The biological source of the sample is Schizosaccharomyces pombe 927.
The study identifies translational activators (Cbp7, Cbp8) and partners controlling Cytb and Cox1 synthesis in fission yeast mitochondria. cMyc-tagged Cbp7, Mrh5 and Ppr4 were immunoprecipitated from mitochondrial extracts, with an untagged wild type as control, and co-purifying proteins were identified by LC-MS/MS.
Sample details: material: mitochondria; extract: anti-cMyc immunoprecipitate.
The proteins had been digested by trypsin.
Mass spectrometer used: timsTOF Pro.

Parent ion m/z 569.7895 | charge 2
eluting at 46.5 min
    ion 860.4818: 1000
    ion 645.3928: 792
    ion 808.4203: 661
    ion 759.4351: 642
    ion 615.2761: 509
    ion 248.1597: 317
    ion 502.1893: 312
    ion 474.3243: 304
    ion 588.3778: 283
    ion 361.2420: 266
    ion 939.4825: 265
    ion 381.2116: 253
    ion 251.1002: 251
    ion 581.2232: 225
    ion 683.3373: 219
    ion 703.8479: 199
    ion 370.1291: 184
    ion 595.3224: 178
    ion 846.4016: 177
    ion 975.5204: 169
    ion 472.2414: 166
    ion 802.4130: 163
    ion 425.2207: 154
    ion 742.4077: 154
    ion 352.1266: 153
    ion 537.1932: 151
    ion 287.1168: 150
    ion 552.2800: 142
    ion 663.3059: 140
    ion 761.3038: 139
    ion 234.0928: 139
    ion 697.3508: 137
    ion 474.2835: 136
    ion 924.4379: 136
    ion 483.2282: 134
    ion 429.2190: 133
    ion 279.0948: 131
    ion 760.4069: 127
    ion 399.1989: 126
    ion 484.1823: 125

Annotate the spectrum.
248.16 -> y2; 361.24 -> y3; 474.32 -> y4; 588.38 -> y5; 645.39 -> y6; 759.44 -> y7; 860.48 -> y8; 975.52 -> y9; 279.09 -> b2; 742.41 -> y7-17; 761.30 -> b7-17; 251.10 -> a2; 399.20 -> internal NGNL

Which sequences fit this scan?
YDTNGNLLTK
Reliability: firm, 99%
Could also be: none in contention

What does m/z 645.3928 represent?
m/z 645.3928 represents y6, namely the last 6 residues (GNLLTK), charge 1+.

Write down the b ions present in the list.
b2.

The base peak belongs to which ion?
The peak at m/z 860.4818 belongs to y8, i.e. the last 8 residues (TNGNLLTK), charge 1+.